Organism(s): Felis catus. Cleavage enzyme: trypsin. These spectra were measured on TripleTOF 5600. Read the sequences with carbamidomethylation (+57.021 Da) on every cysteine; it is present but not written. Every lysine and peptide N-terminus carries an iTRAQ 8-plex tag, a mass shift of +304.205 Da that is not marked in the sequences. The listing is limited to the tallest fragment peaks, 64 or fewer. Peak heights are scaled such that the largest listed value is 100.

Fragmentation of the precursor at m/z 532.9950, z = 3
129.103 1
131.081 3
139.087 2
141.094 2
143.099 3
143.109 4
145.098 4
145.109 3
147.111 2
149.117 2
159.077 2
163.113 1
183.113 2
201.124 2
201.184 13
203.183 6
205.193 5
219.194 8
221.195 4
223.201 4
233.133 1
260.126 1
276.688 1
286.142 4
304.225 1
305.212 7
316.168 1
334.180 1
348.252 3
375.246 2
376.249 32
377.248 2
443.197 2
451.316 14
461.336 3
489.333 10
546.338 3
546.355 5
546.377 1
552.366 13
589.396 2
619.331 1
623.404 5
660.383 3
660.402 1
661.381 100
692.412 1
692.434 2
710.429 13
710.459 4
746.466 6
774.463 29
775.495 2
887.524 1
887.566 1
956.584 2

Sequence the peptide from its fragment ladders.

The neutral mass of the precursor (m/z 532.9950, 3+) is 1595.963 Da.

y series, reading in from the C-terminus, initial value water plus a proton (19.018):
y1 451.316: +432.298 = K(+304.21)
y2 552.366: +101.050 = T
y3 623.404: +71.038 = A
y4 710.429: +87.025 = S
From the last y ion to the intact peptide (MH+): 886.54 = residues not identified by this step

b series, N-terminal residue first, counted from a proton (1.007):
b1 376.249: +375.242 = A with the terminal +304.21
b2 489.333: +113.084 = L/I
b3 546.355: +57.022 = G
b4 661.381: +115.026 = D
b5 774.463: +113.082 = L/I

From b 774.463, y 710.429 and the neutral mass: 113.09 = L/I

The matching peptide is ALGDLISATK; 1595.971 Da is its calculated mass. The mass differences alone cannot distinguish L from I.

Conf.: high
Fragment ions:
b4 661.38
b1 376.25
b5 774.46
y1 451.32
y2 552.37
y4 710.43
b2 489.33
cleaved tag 305.21
a5 746.47
y3 623.40
b3 546.36
internal LGD 286.14
a2 461.34
internal SA-CO 131.08
a1 348.25
internal SA 159.08
internal IS-H2O 183.11
b7-H2O 956.58
internal IS 201.12
y4-H2O 692.43
y2++ 276.69